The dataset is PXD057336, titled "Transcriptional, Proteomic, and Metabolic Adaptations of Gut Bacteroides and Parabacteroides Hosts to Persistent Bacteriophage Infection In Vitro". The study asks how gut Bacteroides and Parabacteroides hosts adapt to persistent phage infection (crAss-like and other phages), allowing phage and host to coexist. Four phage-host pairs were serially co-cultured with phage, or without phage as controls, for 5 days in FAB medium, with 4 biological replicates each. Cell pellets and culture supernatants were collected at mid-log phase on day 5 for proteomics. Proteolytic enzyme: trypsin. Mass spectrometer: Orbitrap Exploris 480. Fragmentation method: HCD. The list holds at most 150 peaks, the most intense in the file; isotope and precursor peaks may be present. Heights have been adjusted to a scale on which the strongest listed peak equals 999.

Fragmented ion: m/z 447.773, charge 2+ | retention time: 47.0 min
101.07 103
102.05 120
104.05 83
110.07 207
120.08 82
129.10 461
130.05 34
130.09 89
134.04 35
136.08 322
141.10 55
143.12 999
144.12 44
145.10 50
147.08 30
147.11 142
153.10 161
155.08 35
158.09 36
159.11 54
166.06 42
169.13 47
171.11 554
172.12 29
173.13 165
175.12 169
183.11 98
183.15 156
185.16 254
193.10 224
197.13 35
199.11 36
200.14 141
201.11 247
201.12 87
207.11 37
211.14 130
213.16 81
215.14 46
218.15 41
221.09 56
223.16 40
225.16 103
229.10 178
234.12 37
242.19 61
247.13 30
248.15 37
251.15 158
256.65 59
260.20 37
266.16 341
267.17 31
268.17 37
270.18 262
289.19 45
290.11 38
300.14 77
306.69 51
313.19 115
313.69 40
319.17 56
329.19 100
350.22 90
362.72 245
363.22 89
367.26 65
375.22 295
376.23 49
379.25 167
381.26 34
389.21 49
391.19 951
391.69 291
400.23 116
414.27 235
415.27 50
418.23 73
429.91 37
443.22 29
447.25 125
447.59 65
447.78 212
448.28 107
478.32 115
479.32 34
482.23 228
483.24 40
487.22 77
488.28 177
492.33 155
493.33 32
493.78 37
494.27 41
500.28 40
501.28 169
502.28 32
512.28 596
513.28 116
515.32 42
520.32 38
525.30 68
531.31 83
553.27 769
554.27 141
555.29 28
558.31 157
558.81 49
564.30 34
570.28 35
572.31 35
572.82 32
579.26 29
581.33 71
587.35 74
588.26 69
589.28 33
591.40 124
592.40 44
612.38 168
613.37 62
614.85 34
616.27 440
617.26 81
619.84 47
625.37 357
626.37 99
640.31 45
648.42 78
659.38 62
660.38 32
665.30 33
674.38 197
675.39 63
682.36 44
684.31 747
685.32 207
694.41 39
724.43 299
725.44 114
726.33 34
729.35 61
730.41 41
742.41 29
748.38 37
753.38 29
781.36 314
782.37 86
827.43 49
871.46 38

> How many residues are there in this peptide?
It has 8 residues.

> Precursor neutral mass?
In daltons, 893.531, from (m/z − 1.00728) × 2.

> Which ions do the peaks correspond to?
[(134.04, "y1 +D"), (247.13, "y2 +L"), (375.22, "y3 +K"), (512.28, "y4 +H"), (256.65, "y4²⁺"), (625.37, "y5 +I"), (313.19, "y5²⁺"), (724.43, "y6 +V"), (362.72, "y6²⁺"), (171.11, "b2 +GL"), (270.18, "b3 +V"), (520.32, "b5 +IH"), (648.42, "b6 +K"), (381.26, "b7²⁺ +L"), (494.27, "y4-H2O"), (153.10, "b2-H2O"), (143.12, "a2"), (242.19, "a3"), (492.33, "a5"), (350.22, "int(VIH)"), (379.25, "int(IHK)"), (478.32, "int(VIHK)"), (110.07, "imm. H"), (144.12, "a2 13C"), (172.12, "b2 13C"), (313.69, "y5²⁺ 13C"), (363.22, "y6²⁺ 13C"), (376.23, "y3 13C"), (479.32, "int(VIHK) 13C"), (493.33, "a5 13C"), (513.28, "y4 13C"), (626.37, "y5 13C"), (725.44, "y6 13C")]

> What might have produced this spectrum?
GLVIHKLD
Reliability: 95%

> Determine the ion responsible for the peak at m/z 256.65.
The peak at m/z 256.65 is assigned to y4²⁺, which represents the last 4 residues (HKLD), charge 2+.

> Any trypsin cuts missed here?
The sequence shows 1: after K6.